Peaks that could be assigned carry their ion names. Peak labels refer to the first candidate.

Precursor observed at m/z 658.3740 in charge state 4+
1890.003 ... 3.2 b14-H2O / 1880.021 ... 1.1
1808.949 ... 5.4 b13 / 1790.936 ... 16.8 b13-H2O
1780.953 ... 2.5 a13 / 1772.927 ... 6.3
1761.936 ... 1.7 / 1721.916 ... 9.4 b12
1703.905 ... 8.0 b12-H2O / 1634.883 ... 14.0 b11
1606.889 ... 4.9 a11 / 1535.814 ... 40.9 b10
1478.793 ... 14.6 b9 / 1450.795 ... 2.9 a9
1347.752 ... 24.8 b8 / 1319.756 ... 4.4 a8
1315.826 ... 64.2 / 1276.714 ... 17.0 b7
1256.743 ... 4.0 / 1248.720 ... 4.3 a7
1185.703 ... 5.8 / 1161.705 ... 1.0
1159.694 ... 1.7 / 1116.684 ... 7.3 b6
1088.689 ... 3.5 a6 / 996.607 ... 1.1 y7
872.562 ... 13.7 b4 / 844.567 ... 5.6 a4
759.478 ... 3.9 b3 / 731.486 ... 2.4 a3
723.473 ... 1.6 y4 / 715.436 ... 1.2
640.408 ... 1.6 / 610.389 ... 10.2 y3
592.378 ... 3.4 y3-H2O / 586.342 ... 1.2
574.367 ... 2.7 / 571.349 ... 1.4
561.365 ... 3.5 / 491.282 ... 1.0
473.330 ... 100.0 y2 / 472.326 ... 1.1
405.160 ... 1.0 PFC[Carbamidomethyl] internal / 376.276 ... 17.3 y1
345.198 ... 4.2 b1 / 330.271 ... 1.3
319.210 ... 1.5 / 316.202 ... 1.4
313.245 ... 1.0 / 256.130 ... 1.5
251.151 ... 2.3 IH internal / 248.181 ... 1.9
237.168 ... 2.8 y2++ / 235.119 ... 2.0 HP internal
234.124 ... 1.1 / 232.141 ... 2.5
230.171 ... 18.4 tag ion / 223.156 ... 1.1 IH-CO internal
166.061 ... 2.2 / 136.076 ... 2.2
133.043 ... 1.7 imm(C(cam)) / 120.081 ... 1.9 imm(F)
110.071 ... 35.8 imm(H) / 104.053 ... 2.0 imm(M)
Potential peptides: {"[TMT6plex]-DGK[TMT6plex]LPFC[Carbamidomethyl]AMGVSSVIHPK[TMT6plex]": "secure, 99%"}
Mods: a TMT 6/10/11-plex tag on the N-terminus, a TMT 6/10/11-plex tag on K3, carbamidomethylation on C7 and a TMT 6/10/11-plex tag on K18 | Chemical formula: C110[13C]12H199N26[15N]3O30S2 | Theoretical neutral mass: 2629.4693 Da | Error: -0.9 ppm | Intensity explained: 78% | Source protein: Oxygen-dependent coproporphyrinogen-III oxidase, mitochondrial (CPOX, P36551) | Protein positions: 233-250 | Taxon: Homo sapiens | Precursor neutral mass: 2629.467 Da | Order taken from the database: G2-K3, P5-F6

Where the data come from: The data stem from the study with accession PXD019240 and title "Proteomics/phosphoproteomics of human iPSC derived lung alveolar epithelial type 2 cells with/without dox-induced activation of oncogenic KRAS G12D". The material is from Homo sapiens. The proteins were cleaved with trypsin. Instrument: Q Exactive HF-X. Fragment peaks have been charge-reduced to 1+ wherever their charge could be determined.